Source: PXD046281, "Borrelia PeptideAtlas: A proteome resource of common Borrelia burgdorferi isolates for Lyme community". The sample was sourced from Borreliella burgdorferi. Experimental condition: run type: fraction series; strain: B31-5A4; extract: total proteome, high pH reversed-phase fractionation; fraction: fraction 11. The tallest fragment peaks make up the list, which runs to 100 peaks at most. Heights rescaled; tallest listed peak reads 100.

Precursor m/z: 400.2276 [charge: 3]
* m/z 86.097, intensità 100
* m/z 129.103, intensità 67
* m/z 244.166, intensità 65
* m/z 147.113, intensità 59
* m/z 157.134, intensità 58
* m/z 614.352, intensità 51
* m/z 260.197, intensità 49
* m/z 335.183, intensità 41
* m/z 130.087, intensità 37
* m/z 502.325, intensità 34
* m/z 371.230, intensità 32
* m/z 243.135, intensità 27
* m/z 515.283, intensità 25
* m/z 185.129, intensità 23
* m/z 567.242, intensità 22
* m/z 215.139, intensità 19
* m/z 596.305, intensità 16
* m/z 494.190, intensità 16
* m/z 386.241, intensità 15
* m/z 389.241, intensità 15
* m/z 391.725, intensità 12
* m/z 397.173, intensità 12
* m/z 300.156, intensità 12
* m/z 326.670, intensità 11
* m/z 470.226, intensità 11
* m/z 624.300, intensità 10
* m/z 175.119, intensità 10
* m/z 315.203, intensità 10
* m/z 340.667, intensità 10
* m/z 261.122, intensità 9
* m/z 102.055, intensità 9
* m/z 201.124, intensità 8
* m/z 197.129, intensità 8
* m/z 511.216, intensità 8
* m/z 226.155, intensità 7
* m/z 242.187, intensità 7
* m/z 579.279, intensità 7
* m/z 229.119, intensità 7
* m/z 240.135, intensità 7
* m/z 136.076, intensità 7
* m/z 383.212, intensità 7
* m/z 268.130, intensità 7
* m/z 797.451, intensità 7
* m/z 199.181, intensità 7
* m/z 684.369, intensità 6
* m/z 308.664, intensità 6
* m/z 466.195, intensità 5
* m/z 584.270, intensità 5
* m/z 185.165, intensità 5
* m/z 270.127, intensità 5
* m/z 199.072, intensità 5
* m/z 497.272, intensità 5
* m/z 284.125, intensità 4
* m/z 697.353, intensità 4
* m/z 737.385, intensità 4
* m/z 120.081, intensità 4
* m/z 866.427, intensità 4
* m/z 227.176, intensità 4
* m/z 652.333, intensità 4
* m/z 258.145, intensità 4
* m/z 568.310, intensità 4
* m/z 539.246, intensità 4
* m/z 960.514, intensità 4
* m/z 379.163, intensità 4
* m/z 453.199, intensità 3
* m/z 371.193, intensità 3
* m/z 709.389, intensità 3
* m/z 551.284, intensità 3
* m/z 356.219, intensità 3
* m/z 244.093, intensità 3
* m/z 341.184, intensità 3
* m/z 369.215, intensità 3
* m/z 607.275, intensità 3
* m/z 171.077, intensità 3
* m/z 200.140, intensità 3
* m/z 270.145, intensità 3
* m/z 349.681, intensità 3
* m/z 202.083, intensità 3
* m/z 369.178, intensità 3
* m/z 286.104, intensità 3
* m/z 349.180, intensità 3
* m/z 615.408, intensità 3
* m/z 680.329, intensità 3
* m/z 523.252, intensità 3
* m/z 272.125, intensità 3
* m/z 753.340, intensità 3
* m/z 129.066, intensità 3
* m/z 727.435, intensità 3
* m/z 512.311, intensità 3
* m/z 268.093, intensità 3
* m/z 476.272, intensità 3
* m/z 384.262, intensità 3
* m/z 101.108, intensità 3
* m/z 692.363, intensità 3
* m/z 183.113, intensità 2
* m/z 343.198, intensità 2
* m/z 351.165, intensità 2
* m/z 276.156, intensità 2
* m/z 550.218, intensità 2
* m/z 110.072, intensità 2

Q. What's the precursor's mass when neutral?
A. 1197.661 Da, i.e. (m/z − 1.00728) × 3.

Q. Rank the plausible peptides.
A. KLFS(ph)RINLK [99%]

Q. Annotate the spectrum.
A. immonium L/I (86.097), a1 (101.108), immonium F (120.081), y1-H2O (129.103), y1-NH3 (130.087), y1 (147.113), b2 (242.187), y4 2+ (244.166), y2 (260.197)

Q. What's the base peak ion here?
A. m/z 86.097 represents immonium L/I, namely the immonium ion of leucine or isoleucine.

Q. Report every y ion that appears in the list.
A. y1, y2 and y4.